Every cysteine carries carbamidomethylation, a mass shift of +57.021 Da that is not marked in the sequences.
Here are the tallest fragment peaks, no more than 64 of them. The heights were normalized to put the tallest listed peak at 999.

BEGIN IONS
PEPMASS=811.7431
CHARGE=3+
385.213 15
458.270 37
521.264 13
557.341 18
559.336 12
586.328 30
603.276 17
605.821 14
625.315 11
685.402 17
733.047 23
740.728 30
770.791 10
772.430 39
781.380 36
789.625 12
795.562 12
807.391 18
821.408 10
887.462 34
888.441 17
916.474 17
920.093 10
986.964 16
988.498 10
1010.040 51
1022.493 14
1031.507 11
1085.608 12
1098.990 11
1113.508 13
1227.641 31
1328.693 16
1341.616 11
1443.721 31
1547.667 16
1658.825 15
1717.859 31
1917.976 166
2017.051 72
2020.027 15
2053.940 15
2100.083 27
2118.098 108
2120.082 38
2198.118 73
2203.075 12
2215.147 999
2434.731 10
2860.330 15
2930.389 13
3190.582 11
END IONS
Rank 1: SMPTVSLRPQSFNTDSQVSVPR, probability 0.99
Bond coverage: 14 of 21
Protein match: Expressed sequence BB014433 (BB014433, Q8C5R5)
Organism: Mus musculus
Stretches of unproven order: S1-M2, P9-S11, F12-N13, S19-R22
Peak assignments:
mz,ion
2215.147,y20
1917.976,y17
2118.098,y19
2198.118,y20-NH3
2017.051,y18
772.430,y7
458.270,y4
781.380,y14 2+
887.462,y8
1717.859,y15
2100.083,y19-H2O
557.341,y5
603.276,b6
685.402,y6
625.315,y11 2+
988.498,y9

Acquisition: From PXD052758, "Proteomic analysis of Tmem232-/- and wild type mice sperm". Species: Mus musculus. The sample: material: sperm from caudal epididymis; time: 8 weeks old; multiplexed genotypes: Tmem232 knockout and wild type. Proteolytic enzyme: trypsin. For these measurements the instrument was timsTOF Pro. These are deconvoluted peaks, so an ion of higher charge, the precursor included, can appear at its 1+ m/z.